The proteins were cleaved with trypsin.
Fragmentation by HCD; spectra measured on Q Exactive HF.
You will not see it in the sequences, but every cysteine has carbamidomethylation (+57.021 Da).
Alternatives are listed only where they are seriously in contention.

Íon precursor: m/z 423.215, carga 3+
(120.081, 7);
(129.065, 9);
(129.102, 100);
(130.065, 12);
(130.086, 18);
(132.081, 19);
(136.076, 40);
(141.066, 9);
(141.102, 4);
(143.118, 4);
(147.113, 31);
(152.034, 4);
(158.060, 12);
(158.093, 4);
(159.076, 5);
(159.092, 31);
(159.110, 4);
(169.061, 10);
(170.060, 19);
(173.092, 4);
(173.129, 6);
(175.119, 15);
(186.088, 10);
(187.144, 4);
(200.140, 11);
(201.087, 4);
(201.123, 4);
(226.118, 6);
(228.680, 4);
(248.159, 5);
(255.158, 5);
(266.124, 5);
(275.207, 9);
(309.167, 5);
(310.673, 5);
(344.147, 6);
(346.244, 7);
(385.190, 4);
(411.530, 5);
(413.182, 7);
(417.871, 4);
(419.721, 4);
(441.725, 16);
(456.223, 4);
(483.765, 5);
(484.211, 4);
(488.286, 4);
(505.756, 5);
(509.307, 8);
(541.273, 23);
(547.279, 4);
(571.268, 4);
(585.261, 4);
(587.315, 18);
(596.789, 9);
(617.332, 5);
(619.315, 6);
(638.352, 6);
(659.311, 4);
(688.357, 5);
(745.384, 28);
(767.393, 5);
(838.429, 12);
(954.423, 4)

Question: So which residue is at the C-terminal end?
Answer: Lysine, written K.

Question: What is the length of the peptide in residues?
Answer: 10 residues.

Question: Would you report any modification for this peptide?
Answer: Modifications to report: none.

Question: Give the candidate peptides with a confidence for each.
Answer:
* WDKAEEYAKK, 99%

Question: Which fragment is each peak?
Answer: [(129.102, "y1-18"), (136.076, "imm(Y)"), (147.113, "y1"), (159.092, "imm(W)"), (541.273, "y9^2+"), (130.086, "y1-17"), (838.429, "y7"), (275.207, "y2"), (509.307, "y4"), (413.182, "b3-17"), (346.244, "y3"), (638.352, "y5"), (767.393, "y6"), (310.673, "y5-18^2+"), (255.158, "y4^2+"), (483.765, "y8^2+"), (419.721, "y7^2+")]

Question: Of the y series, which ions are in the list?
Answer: y1, y2, y3, y4, y5, y6, y7, y8 and y9.

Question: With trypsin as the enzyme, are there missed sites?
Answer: Cleavage did not occur after K3 and K9; the total is 2.

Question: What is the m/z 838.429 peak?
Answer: mz=838.429; ion=y7; description=the last 7 residues (AEEYAKK), charge 1+